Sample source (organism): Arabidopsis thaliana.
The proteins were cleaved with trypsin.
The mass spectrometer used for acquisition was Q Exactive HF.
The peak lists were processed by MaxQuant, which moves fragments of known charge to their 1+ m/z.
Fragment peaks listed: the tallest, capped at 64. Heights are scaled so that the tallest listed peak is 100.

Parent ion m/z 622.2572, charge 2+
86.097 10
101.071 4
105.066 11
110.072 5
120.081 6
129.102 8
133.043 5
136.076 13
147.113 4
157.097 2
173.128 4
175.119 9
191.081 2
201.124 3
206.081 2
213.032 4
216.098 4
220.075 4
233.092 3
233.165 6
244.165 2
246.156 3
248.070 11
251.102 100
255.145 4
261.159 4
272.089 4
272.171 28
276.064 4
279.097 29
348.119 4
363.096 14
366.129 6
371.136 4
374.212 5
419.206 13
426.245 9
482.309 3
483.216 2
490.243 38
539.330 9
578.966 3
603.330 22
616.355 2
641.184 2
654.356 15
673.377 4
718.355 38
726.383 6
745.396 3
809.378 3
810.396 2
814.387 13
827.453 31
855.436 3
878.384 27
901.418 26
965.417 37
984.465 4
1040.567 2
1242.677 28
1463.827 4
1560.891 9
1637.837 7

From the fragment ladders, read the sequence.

The precursor appears at m/z 622.2572 with charge 2+; its neutral mass is 1242.500 Da.

y series (read from the C-terminus; start 19.018, water plus a proton):
y1 175.119: +156.101 = R
y2 272.171: +97.052 = P
y3 419.206: +147.035 = M(+15.99)
y4 490.243: +71.037 = A
y5 603.330: +113.087 = L/I
y6 718.355: +115.025 = D
y7 878.384: +160.029 = C(+57.02)
y8 965.417: +87.033 = S
Whole peptide (MH+) minus the last y ion: 278.09 = a gap (could be D + Y, or F + M, or M + M(+15.99), in either order)

Start at 1.007 (a proton) and follow the b series from the N-terminus:
b2 279.097: +278.090 = a gap (could be D + Y, or F + M, or M + M(+15.99), in either order)
b3 366.129: +87.032 = S
b5 641.184: +275.055 = a gap (could be C(+57.02) + D, in either order)

That gives <gap 278.090>SC(cam)DLAM(ox)PR; these steps do not settle the rest. L = Leu or Ile.

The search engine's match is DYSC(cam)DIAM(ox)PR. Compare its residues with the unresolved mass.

Gap 278.090 -> DY (278.090)
Peptide mass: 1242.501 Da (calculated).

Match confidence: 99%
Interpreted peaks:
86.097 → immonium L/I
133.043 → immonium C(cam)
136.076 → immonium Y
175.119 → y1
220.075 → int SC(cam)-CO
248.070 → int SC(cam)
251.102 → a2
255.145 → y2-NH3
272.171 → y2
276.064 → int C(cam)D
279.097 → b2
348.119 → b3-H2O
363.096 → int SC(cam)D
366.129 → b3
419.206 → y3
426.245 → y4-CH4SO
483.216 → y8²⁺
490.243 → y4
539.330 → y5-CH4SO
603.330 → y5
641.184 → b5
654.356 → y6-CH4SO
718.355 → y6
814.387 → y7-CH4SO
878.384 → y7
901.418 → y8-CH4SO
965.417 → y8